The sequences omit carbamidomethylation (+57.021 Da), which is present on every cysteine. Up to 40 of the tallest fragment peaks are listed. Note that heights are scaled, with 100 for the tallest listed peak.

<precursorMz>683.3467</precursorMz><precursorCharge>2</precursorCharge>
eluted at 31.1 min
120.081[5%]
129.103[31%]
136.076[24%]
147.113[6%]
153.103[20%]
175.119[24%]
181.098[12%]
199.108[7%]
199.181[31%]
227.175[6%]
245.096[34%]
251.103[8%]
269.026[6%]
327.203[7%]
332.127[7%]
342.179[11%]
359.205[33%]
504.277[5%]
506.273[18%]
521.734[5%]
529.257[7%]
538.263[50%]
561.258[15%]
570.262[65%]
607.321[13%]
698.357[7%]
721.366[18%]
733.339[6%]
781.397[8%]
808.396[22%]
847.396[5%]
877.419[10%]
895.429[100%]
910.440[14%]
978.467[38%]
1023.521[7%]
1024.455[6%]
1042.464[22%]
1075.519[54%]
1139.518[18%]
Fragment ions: 175.119 [y1 +R], 359.205 [y3 +PS], 506.273 [y4 +F], 607.321 [y5 +T], 721.366 [y6 +N], 808.396 [y7 +S], 895.429 [y8 +S], 1042.464 [y9 +M[+15.9949]], 521.734 [y9++], 1139.518 [y10 +P], 570.262 [y10++], 227.175 [b2 +LL], 342.179 [y3-NH3], 877.419 [y8-H2O], 978.467 [y9-CH4SO], 1024.455 [y9-H2O], 1075.519 [y10-CH4SO], 538.263 [y10-CH4SO++], 561.258 [y10-H2O++], 199.181 [a2], 245.096 [internal-PM[+15.9949]], 332.127 [internal-PM[+15.9949]S], 120.081 [F immonium]
Hits:
* LLPM[+15.9949]SSNTFPSR (confidence 0.99)
Modified residues: oxidation on M4
Protein match: Lymphocyte cytosolic protein 2 (LCP2, Q13094)
Location: 334-345
Stretches of unproven order: P10-S11

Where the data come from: organism=Homo sapiens. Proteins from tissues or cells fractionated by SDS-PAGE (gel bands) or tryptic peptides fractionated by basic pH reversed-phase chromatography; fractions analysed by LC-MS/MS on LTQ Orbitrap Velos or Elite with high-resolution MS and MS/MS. Experimental condition: clinical group: histologically normal; time: adult; material: natural killer cells; extract: basic reversed-phase peptide fractionation; method: basic reversed-phase fractionation, LTQ Orbitrap Elite; fraction: 28. Fragmentation was carried out by HCD.